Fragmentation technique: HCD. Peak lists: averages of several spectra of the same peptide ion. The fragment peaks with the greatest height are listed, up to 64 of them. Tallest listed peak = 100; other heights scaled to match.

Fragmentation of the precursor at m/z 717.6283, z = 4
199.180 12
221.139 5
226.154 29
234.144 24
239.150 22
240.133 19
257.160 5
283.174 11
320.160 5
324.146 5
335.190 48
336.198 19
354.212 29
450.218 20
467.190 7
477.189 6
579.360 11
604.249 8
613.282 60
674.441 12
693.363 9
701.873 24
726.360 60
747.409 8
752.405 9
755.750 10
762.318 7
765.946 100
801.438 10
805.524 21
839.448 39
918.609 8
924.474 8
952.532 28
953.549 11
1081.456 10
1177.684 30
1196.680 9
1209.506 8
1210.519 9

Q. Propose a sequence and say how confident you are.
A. VGYM[+15.9949]HWYQQKPGKAPKLLIYDTSK, 85%; else VGYMH[+15.9949]WYQQKPGKAPKLLIYDTSK, 10%
Too few site-determining ions to place the modification firmly.

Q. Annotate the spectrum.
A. 226.15 int(KP) | 234.14 y(2) | 257.16 int(QK) | 283.17 int(KPG) | 320.16 b(3) | 324.15 int(HW) | 335.19 y(3) | 336.20 y(3) iso1 | 354.21 int(QKP) | 450.22 y(4) | 467.19 b(4) | 579.36 int(PGKAPK) | 604.25 b(5) | 613.28 y(5) | 726.36 y(6) | 752.41 b(19)+++ | 765.95 y(14)++ | 839.45 y(7) | 952.53 y(8) | 953.55 y(8) iso1 | 1081.46 b(8) | 1177.68 y(10) | 1209.51 b(9) | 1210.52 b(9) iso1

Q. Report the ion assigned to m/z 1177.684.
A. Ion y(10) is the peak at m/z 1177.684: the last 10 residues (PKLLIYDTSK), charge 1+.

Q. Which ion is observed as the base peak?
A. You are looking at y(14)++ at m/z 765.946, which corresponds to the last 14 residues (PGKAPKLLIYDTSK), charge 2+.